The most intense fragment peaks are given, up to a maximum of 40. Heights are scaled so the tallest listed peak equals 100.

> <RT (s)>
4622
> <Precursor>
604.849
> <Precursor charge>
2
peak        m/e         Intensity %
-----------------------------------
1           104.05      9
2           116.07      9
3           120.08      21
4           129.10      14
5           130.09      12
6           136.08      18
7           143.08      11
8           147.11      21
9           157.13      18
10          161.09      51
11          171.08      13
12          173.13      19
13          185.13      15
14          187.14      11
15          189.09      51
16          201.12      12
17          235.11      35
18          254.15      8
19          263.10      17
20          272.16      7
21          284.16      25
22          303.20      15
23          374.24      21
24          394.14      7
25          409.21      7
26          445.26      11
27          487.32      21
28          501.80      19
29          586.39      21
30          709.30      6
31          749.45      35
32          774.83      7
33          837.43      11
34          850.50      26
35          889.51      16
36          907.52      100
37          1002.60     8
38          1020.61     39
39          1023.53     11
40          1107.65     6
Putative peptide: TSLGTYVLAGVK
Reliability: very strong, 99%
Mods: none; Molecular formula: C55H93N13O17; Calculated monoisotopic mass: 1207.6812 Da; Explained intensity: 79%; Bonds covered: 10 of 11; Residues whose order the peaks leave open: G10-V11
Fragment matches: 147.11 is y1, 303.20 is y3, 374.24 is y4, 487.32 is y5, 586.39 is y6, 749.45 is y7, 850.50 is y8, 907.52 is y9, 1020.61 is y10, 1107.65 is y11, 189.09 is b2, 129.10 is y1-H2O, 130.09 is y1-NH3, 889.51 is y9-H2O, 445.26 is y9-H2O++, 1002.60 is y10-H2O, 501.80 is y10-H2O++, 171.08 is b2-H2O, 284.16 is b3-H2O, 161.09 is a2, 157.13 is internal-LA-CO, 173.13 is internal-SL-CO, 185.13 is internal-LA, 201.12 is internal-SL, 254.15 is internal-LGT-H2O, 272.16 is internal-LGT, 136.08 is imm Y

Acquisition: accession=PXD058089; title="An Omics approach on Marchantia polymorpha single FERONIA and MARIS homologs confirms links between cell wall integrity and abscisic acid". Sample species: Marchantia polymorpha. Recorded for this sample: run type: fraction series; material: thallus with rhizoids; pooled conditions: Tak-1, Tak-2, Mpfer-1, Mpmri-1; extract: strong cation exchange fractionation; fraction: SCX fraction 5. Protein cleavage by trypsin. Setup: Q Exactive Plus, HCD.